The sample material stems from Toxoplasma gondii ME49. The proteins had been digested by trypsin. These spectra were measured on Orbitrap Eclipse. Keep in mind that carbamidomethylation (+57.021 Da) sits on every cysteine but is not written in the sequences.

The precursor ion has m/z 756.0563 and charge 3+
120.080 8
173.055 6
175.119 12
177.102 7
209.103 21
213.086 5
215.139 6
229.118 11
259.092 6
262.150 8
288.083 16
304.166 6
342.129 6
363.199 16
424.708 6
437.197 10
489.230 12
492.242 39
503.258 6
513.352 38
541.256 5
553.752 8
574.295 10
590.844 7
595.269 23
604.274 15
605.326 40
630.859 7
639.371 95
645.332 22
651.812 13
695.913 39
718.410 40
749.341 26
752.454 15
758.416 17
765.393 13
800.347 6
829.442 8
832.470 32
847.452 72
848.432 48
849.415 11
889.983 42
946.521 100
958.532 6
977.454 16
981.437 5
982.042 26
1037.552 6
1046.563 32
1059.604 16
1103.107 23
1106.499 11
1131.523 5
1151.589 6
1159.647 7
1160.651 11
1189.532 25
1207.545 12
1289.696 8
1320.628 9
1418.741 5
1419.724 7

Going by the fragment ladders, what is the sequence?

The precursor sits at m/z 756.0563 with charge 3+, so the neutral mass is 2265.147 Da.

y fragments, read from the C-terminus, starting with one water and one proton (19.018):
y1 175.119: +156.101 = R
y2 262.150: +87.031 = S
y3 363.199: +101.049 = T
y4 492.242: +129.043 = E
y5 605.326: +113.084 = L/I
y6 718.410: +113.084 = L/I
y7 847.452: +129.042 = E
y8 946.521: +99.069 = V
y9 1059.604: +113.083 = L/I
y10 1160.651: +101.047 = T
y11 1289.696: +129.045 = E
y12 1418.741: +129.045 = E
How far from the last y ion to MH+? 847.41 = a stretch that the mass alone does not identify

From a start of one proton (1.007), the b ions read from the N-terminal end:
b2 209.103: +208.096 = a gap that could be A + H
b4 437.197: +228.094 = a gap that could be D + L/I, or E + V, or M + P, or N + N
b(n) 749.341: +312.144 = a stretch that the mass alone does not identify
b(n) 977.454: +228.113 = a gap that could be D + L/I, or E + V, or M + P
b(n) 1106.499: +129.045 = E
b(n) 1207.545: +101.046 = T
b(n) 1320.628: +113.083 = L/I

Across the two ladders, b 749.341 to the complement of y 1418.741: 99.08 = V

These singly charged ions give only part of the sequence: [208.096][228.094][312.144]VEETLVELLETSR. Leu and Ile weigh the same, so both are written L.

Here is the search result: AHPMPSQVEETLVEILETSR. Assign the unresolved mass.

- AH: calculated 208.096, observed 208.096
- PM: calculated 228.093, observed 228.094
- PSQ: calculated 312.143, observed 312.144
Total: 2265.131 Da calculated, 2265.147 Da from the precursor.

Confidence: very likely, 90%
Fragment ions:
ion	m/z
y1	175.119
b2	209.103
int(TL)	215.139
int(VE)	229.118
int(EE)	259.092
y2	262.150
y3	363.199
b8²⁺	424.708
b4	437.197
b9²⁺	489.230
y4	492.242
b10²⁺	553.752
b11-H2O²⁺	595.269
b11²⁺	604.274
y5	605.326
b12-H2O²⁺	651.812
y6	718.410
b7	749.341
y7-H2O	829.442
y7	847.452
y8	946.521
b9	977.454
y9	1059.604
b10	1106.499
y10	1160.651
b11-H2O	1189.532
b11	1207.545
y11	1289.696
b12	1320.628
y12	1418.741